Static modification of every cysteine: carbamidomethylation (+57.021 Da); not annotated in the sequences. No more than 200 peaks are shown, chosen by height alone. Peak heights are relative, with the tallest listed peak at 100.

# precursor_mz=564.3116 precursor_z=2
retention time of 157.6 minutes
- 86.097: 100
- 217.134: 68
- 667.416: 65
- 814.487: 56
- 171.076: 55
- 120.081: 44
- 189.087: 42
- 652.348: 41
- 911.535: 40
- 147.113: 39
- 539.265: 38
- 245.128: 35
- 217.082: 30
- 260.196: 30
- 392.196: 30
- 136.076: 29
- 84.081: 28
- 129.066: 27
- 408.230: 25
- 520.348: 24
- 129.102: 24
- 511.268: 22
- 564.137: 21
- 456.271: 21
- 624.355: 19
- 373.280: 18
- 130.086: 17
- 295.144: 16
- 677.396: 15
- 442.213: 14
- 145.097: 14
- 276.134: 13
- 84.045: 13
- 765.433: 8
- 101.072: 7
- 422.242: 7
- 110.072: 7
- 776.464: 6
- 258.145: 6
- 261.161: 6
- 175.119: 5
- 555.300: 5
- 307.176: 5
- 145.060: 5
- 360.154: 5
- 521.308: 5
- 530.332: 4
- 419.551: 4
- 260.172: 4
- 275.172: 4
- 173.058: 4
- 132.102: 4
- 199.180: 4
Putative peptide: TDPFFFLIK, probability 0.99
Mods: none
Molecular formula: C58H82N10O13
Error: +2.1 ppm
Cleavages seen: 7 of 8
Protein's organism: Plasmodium berghei
Residues whose order the peaks leave open: T1-D2
Peaks accounted for: immonium K-NH3 84.081 | immonium L/I 86.097 | immonium F 120.081 | y1-H2O 129.102 | y1-NH3 130.086 | y1 147.113 | a2 189.087 | b2 217.082 | int PF-CO 217.134 | int PF 245.128 | y2 260.196 | int FL 261.161 | int FF 295.144 | int DPF 360.154 | y3 373.280 | int PFF 392.196 | int FFL 408.230 | int FFF 442.213 | y7 2+ 456.271 | y4 520.348 | int FFLI 521.308 | int PFFF 539.265 | parent-H2O 2+ 555.300 | int PFFFL 652.348 | y5 667.416 | int PFFFLI 765.433 | y6 814.487 | y7 911.535

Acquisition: The proteins underwent trypsin digestion. What were the spectra measured on? Q Exactive Plus.